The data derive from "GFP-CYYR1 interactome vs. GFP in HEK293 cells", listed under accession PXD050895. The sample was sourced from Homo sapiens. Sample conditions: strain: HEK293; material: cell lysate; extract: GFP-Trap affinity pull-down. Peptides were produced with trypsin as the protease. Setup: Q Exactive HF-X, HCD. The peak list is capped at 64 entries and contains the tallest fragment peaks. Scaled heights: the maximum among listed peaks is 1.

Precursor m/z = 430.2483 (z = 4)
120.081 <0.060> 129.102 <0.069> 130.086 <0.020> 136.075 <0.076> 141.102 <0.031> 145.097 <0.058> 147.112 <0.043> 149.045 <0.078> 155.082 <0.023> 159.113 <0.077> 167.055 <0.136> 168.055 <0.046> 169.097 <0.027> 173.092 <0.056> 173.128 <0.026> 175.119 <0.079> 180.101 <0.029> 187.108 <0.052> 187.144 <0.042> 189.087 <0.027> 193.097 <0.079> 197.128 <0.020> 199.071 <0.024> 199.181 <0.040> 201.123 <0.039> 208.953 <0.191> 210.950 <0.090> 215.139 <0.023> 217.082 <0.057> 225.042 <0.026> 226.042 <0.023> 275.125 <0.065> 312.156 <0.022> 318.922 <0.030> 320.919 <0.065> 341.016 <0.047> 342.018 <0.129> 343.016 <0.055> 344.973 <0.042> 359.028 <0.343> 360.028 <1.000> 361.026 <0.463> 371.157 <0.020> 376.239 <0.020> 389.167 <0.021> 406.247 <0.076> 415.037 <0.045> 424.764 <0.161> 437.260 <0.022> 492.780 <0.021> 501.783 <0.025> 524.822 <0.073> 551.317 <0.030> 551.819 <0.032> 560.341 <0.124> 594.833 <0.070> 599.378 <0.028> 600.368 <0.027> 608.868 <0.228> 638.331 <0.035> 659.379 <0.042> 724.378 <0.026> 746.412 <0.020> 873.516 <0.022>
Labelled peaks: y1 = 175.119; y6²⁺ = 376.239; y7²⁺ = 424.764; y9²⁺ = 524.822; y10²⁺ = 560.341; y11²⁺ = 608.868; y11³⁺ = 406.247; b2 = 173.092; b4 = 389.167; b2-H2O = 155.082; b4-H2O = 371.157; a2 = 145.097
Suggested sequence: ATDTLPASIPHVIARR (high, 99%)
Formula: C75H128N24O22
Theoretical neutral mass: 1716.9635 Da
Error: +0.3 ppm
Share of listed intensity explained: 18%
Protein: Actin-related protein 8 (ACTR8, Q9H981)
Species: Homo sapiens
Order not shown by the fragments: A1-T2, D3-T4, S8-I9, H11-R15